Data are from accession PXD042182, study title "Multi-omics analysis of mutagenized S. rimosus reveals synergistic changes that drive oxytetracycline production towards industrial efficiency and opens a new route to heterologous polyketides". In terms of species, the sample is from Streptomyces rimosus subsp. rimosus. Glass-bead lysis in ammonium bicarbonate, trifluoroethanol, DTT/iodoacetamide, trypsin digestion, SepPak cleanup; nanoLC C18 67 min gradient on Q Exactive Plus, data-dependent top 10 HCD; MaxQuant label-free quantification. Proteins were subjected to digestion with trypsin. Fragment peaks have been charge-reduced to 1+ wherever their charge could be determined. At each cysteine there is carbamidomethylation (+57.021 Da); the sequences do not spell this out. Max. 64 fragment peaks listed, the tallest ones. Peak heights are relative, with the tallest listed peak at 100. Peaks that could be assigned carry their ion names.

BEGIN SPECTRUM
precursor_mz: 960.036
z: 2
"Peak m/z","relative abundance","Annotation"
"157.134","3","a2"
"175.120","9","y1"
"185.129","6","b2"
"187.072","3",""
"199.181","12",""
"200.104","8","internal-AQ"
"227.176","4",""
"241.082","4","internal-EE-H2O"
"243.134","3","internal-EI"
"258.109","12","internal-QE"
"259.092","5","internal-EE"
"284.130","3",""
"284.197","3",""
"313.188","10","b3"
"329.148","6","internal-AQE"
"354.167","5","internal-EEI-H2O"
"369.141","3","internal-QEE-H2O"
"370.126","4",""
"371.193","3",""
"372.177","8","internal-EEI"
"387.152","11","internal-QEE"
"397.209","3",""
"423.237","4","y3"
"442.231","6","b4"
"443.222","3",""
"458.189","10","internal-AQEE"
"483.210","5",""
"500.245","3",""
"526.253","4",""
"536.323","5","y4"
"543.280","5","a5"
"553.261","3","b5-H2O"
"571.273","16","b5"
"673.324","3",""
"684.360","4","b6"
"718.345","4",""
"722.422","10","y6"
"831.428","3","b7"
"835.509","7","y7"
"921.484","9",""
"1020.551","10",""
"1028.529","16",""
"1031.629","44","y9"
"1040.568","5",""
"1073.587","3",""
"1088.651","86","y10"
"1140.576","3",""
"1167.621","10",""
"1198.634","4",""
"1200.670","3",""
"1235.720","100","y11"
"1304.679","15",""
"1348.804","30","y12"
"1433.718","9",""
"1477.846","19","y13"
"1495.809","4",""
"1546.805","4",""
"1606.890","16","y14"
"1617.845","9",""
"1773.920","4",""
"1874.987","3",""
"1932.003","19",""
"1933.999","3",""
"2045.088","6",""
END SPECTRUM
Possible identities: {"IAQEEIFGPVLSVLTFR": "99%"}
Calculated mass: 1918.0564 Da; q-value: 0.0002; Protein's organism: Streptomyces rimosus; Observed mass: 1918.057 Da; Stretches of unproven order: I1-A2, P9-V10, S12-V13, T15-F16